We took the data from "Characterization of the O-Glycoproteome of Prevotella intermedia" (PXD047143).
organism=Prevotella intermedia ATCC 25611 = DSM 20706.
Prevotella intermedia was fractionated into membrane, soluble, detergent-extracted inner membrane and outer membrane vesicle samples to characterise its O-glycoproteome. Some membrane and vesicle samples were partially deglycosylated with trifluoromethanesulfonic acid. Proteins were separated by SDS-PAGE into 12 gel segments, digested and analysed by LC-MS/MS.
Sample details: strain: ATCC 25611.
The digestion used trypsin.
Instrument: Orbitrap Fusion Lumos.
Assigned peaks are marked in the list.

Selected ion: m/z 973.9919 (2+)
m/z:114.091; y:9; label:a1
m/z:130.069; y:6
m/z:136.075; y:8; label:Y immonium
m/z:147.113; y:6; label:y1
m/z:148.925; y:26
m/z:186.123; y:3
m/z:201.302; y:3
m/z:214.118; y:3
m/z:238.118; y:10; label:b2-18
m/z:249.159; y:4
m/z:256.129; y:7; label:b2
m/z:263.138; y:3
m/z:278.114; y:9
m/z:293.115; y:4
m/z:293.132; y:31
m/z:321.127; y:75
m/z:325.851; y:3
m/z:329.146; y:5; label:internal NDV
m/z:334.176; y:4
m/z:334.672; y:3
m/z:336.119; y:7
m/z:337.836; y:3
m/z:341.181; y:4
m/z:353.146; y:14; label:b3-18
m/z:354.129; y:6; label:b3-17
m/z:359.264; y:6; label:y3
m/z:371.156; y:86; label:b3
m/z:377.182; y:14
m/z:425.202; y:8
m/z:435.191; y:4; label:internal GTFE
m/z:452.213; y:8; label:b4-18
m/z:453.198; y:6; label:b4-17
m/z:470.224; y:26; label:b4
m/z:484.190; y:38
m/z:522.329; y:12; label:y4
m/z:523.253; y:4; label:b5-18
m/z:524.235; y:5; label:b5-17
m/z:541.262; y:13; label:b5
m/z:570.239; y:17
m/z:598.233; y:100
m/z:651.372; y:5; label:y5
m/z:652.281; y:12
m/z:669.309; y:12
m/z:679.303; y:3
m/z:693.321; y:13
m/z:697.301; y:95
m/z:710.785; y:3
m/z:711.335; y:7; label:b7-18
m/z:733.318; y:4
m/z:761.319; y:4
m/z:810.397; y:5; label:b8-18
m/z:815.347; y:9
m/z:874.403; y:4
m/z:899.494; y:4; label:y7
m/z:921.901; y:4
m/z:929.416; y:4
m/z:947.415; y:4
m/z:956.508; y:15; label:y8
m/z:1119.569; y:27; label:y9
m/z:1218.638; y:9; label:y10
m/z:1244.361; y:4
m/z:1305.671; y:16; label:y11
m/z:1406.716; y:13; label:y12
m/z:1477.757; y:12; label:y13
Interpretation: (ac)-VNDVATSVYGTFEYLVK - possible
Neutral mass: 1945.969 Da